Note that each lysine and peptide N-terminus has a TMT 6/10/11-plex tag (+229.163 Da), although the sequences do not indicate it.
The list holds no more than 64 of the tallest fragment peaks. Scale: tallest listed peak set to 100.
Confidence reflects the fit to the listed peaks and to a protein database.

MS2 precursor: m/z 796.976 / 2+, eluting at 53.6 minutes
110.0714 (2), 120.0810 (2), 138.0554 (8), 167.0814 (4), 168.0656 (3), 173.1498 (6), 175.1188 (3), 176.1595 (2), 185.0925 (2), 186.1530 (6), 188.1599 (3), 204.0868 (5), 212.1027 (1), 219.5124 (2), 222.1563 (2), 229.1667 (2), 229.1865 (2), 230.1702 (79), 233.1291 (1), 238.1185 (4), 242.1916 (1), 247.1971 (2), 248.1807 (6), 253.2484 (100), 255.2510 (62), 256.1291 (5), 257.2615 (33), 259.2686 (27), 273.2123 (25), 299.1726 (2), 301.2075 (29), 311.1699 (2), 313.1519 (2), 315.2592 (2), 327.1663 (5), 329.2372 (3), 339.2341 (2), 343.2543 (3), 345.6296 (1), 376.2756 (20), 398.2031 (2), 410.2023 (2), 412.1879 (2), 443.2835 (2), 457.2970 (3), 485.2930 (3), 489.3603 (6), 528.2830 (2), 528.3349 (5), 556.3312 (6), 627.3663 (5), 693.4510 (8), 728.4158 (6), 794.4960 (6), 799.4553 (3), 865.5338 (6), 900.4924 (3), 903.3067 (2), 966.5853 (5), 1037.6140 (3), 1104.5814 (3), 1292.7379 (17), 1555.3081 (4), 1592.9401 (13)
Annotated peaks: {"376.2756": "y1", "489.3603": "y2", "693.4510": "y4", "794.4960": "y5", "865.5338": "y6", "966.5853": "y7", "1037.6140": "y8", "1292.7379": "y11", "301.2075": "b1", "485.2930": "b3", "556.3312": "b4", "627.3663": "b5", "728.4158": "b6", "799.4553": "b7", "900.4924": "b8", "1104.5814": "b10", "273.2123": "a1", "457.2970": "a3", "528.3349": "a4", "1592.9401": "precursor", "238.1185": "internal PSA-H2O", "256.1291": "internal PSA", "327.1663": "internal PSAA", "120.0810": "immonium F", "230.1702": "cleaved tag"}
Shortlist:
* APSAATATGFLK, 0.99
Modifications: only the fixed ones
Matched intensity: 46%
Bond coverage: 9 of 11
Precursor neutral mass: 1591.937 Da

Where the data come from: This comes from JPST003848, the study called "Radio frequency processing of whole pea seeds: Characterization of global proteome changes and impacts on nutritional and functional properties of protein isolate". Organism(s): Lathyrus oleraceus subsp. oleraceus. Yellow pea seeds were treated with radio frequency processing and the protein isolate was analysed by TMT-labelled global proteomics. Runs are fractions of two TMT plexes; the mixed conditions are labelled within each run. Sample details: material: seed protein isolate. The enzyme used for digestion was trypsin. MS used: Q Exactive.